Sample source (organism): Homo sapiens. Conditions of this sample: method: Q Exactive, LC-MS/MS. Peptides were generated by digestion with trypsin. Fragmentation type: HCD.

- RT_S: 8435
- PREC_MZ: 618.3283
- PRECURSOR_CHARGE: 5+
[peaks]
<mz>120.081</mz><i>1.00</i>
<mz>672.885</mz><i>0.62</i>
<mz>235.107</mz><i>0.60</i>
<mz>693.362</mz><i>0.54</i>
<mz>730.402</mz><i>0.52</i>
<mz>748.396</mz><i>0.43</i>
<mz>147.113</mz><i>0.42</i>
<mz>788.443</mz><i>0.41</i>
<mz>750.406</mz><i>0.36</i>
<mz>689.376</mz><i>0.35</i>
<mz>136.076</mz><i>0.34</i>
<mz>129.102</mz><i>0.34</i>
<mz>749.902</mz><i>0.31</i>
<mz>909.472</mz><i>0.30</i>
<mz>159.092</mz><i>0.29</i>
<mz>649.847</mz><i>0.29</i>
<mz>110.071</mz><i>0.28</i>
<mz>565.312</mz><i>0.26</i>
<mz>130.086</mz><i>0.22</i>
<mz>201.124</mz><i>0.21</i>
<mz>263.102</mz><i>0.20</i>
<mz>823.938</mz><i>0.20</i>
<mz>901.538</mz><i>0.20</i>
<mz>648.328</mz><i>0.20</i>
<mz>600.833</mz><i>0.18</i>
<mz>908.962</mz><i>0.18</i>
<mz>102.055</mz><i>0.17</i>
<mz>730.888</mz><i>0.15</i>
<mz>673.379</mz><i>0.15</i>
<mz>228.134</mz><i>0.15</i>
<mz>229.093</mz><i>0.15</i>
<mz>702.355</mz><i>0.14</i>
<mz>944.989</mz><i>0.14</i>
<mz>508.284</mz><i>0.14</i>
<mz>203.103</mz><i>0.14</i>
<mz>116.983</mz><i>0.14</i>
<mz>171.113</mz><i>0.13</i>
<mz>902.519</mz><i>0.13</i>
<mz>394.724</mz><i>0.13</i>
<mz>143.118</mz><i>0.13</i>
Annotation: 102.055 (immonium E) | 110.071 (immonium H) | 120.081 (immonium F) | 129.102 (y1-H2O) | 130.086 (y1-NH3) | 143.118 (a2) | 147.113 (y1) | 159.092 (immonium W) | 171.113 (b2) | 201.124 (int(IS)) | 228.134 (b3) | 229.093 (int(NN)) | 394.724 (b8 2+) | 508.284 (b10 2+) | 565.312 (b11 2+) | 600.833 (b12 2+) | 649.847 (y11 2+) | 689.376 (b7) | 693.362 (y12 2+) | 702.355 (y6) | 749.902 (y13 2+) | 750.406 (y13 2+ iso1) | 788.443 (b8) | 901.538 (b9) | 908.962 (y16 2+) | 909.472 (y16 2+ iso1)
Putative IDs:
- VAGHPNIVINNAAGNFISPTERLSPNAWK (confidence 99%)
Mass error: +0.0 ppm
Bond coverage: 14 of 28
Source protein: 2,4-dienoyl-CoA reductase [(3E)-enoyl-CoA-producing], mitochondrial (DECR1, Q16698)
Protein positions: 134-162
Taxon: Homo sapiens
Observed mass: 3086.605 Da